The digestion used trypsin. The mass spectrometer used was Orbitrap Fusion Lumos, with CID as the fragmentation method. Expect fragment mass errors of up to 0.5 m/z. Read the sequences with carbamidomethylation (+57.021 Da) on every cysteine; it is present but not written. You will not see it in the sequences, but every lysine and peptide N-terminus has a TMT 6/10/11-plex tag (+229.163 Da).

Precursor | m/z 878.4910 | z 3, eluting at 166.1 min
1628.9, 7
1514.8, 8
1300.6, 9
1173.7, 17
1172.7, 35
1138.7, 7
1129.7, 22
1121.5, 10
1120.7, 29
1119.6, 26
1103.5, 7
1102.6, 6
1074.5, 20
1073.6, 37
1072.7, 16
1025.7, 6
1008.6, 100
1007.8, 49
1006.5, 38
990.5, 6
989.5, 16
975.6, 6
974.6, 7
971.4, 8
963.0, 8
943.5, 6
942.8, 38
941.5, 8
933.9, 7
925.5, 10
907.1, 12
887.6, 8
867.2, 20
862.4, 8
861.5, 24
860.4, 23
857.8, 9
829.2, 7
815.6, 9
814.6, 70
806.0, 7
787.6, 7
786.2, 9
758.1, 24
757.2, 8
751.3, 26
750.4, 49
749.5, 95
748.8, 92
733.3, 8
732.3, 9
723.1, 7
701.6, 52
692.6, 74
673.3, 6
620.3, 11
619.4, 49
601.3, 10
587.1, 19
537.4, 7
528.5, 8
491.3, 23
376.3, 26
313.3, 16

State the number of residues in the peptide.
The peptide is 19 residues long.

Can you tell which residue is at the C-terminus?
Lysine, K.

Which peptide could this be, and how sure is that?
1. TVQDLTSVVQTLLQQMQDK, probability 0.99

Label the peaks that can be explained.
b12-H2O(2+) at 748.8, b11-H2O(2+) at 692.6, b13(2+) at 814.6, b11(2+) at 701.6, b16(2+) at 1007.8, y3 at 619.4, y4 at 750.4, y6 at 1006.5, b15(2+) at 942.8, b8 at 1073.6, b9 at 1172.7, b18-H2O(2+) at 1120.7, y1 at 376.3, y4 isotope at 751.3, y7 at 1119.6, y5-NH3 at 861.5, b12(2+) at 758.1, y5-H2O at 860.4, y2 at 491.3, b18(2+) at 1129.7, b8 isotope at 1074.5, b9(2+) at 587.1, b9 isotope at 1173.7, y6-NH3 at 989.5, y3 isotope at 620.3, y3-H2O at 601.3, y4-H2O at 732.3, b10 at 1300.6, y5-NH3 isotope at 862.4, b6 at 887.6, b12 at 1514.8, b8(2+) at 537.4, b7 at 974.6, b4 at 673.3, y6-NH3 isotope at 990.5

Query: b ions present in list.
b4, b6, b7, b8, b9, b10, b11, b12, b13, b15, b16 and b18.

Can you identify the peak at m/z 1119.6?
m/z 1119.6 is labelled y7, which refers to the last 7 residues (LQQMQDK), charge 1+.